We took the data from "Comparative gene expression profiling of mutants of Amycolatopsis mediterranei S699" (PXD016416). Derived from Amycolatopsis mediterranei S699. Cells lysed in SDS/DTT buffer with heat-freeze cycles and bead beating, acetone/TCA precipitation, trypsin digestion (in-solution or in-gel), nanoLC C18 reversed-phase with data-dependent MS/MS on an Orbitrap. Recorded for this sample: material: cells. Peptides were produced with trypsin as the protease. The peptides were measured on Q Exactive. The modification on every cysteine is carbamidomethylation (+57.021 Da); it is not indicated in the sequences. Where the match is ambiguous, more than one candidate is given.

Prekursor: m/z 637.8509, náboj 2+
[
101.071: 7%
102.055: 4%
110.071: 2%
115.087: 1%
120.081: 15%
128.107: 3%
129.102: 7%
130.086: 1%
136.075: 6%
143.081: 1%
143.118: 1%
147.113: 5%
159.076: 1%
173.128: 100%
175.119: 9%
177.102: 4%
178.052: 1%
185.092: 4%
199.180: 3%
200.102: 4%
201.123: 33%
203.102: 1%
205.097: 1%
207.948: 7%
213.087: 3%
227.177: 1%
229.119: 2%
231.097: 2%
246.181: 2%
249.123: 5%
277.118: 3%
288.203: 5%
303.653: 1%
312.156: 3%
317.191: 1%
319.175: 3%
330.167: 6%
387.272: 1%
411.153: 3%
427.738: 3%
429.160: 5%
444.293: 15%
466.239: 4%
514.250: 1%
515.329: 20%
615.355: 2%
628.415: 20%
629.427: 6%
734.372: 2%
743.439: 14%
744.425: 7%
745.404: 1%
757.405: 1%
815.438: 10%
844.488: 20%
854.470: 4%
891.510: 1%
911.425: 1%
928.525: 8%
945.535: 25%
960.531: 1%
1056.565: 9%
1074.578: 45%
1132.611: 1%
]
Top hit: TVETTDLAGVLR (99%)
Mods: none
Chemical formula: C54H95N15O20
Calculated mass: 1273.6878 Da
Intensity explained: 70%
Backbone bonds with an ion: 10 of 11
Source protein: Adenosylcobinamide kinase (RAM_36155, A0A9R0UC99)
Observed mass: 1273.687 Da
What each peak is:
175.119,y1
288.203,y2
387.272,y3
444.293,y4
515.329,y5
628.415,y6
743.439,y7
844.488,y8
945.535,y9
1074.578,y10
201.123,b2
330.167,b3
1056.565,y10-H2O
312.156,b3-H2O
514.250,b5-H2O
173.128,a2
185.092,internal TT-H2O
203.102,internal TT
213.087,internal ET-H2O
229.119,internal VE
231.097,internal ET
102.055,imm. E